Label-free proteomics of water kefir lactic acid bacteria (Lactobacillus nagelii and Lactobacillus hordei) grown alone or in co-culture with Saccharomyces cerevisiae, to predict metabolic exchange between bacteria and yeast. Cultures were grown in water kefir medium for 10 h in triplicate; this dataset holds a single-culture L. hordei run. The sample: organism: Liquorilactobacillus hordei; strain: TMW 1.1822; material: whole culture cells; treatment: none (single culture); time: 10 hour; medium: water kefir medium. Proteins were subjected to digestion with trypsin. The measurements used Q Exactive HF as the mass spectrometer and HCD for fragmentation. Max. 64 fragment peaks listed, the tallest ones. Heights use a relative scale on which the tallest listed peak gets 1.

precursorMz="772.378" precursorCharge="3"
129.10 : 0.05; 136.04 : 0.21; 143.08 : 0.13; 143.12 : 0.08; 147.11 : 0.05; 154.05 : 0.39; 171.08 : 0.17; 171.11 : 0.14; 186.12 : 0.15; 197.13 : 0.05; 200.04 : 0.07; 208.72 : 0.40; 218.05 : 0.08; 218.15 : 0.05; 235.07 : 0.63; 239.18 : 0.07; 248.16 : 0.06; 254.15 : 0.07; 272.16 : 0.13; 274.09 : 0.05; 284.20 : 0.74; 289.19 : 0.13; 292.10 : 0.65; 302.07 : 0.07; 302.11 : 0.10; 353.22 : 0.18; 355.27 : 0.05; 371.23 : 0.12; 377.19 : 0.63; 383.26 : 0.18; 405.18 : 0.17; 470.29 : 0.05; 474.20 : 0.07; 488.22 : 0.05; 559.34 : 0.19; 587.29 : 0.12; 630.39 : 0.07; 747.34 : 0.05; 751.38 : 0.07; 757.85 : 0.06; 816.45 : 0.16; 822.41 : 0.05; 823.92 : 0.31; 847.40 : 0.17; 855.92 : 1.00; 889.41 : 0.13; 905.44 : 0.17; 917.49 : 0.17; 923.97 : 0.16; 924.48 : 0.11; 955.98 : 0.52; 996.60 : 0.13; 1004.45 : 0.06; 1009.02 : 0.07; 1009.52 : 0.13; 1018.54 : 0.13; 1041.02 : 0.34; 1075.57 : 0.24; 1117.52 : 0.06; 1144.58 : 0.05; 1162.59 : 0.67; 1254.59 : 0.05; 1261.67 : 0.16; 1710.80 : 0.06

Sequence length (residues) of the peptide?
21 residues.

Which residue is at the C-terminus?
K, lysine.

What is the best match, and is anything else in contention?
  SM(ox)GITVPVIM(ox)HLDHGNYEAAK | 0.99

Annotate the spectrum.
{"147.11": "y1", "218.15": "y2", "289.19": "y3", "889.41": "y8", "1004.45": "y9", "1117.52": "y10", "1254.59": "y11", "757.85": "y13²⁺", "1710.80": "y15", "855.92": "y15²⁺", "905.44": "y16²⁺", "955.98": "y17²⁺", "1041.02": "y19²⁺", "235.07": "b2", "292.10": "b3", "405.18": "b4", "129.10": "y1-H2O", "272.16": "y3-NH3", "823.92": "y15-CH4SO²⁺", "847.40": "y15-NH3²⁺", "171.08": "b2-CH4SO", "274.09": "b3-H2O", "488.22": "b5-H2O", "587.29": "b6-H2O", "377.19": "a4", "371.23": "int. GITV"}
Probable co-eluting peptide: GLLVSGTTGEAPTLTK [z=2] - b2 171.11, y2 248.16, b3 284.20, b4 383.26, y5 559.34, y6 630.39, y8 816.45, y10 1018.54, y12 1162.59, y13 1261.67